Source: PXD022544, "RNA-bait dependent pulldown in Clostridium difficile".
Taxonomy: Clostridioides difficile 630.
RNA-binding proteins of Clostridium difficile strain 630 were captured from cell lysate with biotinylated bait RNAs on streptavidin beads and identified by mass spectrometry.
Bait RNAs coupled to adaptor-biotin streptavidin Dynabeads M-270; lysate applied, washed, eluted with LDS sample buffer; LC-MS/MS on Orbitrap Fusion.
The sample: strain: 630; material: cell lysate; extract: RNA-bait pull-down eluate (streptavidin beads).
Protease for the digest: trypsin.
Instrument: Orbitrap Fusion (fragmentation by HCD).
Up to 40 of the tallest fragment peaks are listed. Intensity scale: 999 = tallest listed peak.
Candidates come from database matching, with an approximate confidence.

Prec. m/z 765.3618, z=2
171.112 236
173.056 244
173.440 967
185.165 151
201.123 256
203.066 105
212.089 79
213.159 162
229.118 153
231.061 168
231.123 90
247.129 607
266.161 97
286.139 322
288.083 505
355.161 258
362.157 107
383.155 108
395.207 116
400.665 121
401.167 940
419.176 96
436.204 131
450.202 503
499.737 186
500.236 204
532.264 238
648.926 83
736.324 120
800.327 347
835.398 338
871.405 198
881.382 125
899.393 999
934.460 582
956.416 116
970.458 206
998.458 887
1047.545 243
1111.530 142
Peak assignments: {"internal LG": 171.112, "internal GD": 173.056, "internal VL-CO": 185.165, "internal DD-CO": 203.066, "internal VL": 213.159, "y2-H2O": 229.118, "internal DD": 231.061, "y2": 247.129, "b2": 266.161, "internal LGD": 286.139, "internal GDD": 288.083, "y3": 362.157, "b3": 395.207, "b6 2+": 400.665, "y4-H2O": 401.167, "y4": 419.176, "b7 2+": 450.202, "b8 2+": 499.737, "b8 2+ M+1": 500.236, "y5": 532.264, "b6-CH4SO": 736.324, "b6": 800.327, "b7-CH4SO": 835.398, "a7": 871.405, "b7-H2O": 881.382, "b7": 899.393, "b8-CH4SO": 934.460, "y9-H2O": 970.458, "b8": 998.458, "b9-CH4SO": 1047.545, "b9": 1111.530}
Best match: KHEM(+15.99)EEVVLGDDI - almost certain, 99%
Error: +0.7 ppm; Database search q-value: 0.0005; Organism: Clostridioides difficile; Order taken from the database: K1-H2, M4-E6, D12-I13